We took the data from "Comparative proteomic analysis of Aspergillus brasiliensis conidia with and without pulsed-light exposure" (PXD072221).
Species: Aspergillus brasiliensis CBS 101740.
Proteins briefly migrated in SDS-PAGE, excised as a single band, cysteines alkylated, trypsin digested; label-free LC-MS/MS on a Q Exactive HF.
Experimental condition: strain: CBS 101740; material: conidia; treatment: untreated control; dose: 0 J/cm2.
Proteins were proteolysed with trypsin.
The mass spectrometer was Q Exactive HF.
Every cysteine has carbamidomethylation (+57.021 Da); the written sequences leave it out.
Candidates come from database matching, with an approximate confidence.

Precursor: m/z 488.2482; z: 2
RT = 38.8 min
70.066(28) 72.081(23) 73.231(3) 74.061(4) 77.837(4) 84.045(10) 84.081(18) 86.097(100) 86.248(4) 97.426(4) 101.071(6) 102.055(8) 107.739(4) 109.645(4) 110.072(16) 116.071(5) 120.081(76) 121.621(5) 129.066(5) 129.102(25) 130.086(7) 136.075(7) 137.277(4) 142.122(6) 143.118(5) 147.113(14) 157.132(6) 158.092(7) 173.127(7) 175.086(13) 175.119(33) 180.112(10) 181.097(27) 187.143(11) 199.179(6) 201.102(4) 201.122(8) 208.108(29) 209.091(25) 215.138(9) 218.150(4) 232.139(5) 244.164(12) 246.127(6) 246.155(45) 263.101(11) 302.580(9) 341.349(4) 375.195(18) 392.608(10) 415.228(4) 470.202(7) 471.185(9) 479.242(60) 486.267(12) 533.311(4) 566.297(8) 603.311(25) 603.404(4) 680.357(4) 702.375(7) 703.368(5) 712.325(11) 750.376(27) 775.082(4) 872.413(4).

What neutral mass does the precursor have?
In daltons, 974.482, from (m/z − 1.00728) × 2.

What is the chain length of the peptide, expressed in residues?
Peptide length = 8 residues.

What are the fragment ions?
175.119 y1 +R, 246.155 y2 +A, 375.195 y3 +E, 603.311 y5 +DL, 750.376 y6 +F, 158.092 y1-17, 208.108 b2-18, 209.091 b2-17, 470.202 b4-18, 471.185 b4-17, 712.325 b6-18, 101.071 a1, 479.242 prec-18^2+, 263.101 internal FD, 70.066 immonium P, 84.045 immonium E-18, 86.097 immonium L/I, 102.055 immonium E, 120.081 immonium F

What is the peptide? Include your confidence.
{"QPFDLEAR": "98%"}

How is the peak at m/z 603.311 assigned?
The ion y5 gives the peak at m/z 603.311; it corresponds to the last 5 residues (DLEAR), charge 1+.

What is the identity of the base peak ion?
The peak at m/z 86.097 belongs to immonium L/I, i.e. the immonium ion of leucine or isoleucine.

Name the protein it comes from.
Uncharacterized protein (ASPBRDRAFT_671211, A0A1L9UPN0), residues 438 to 445.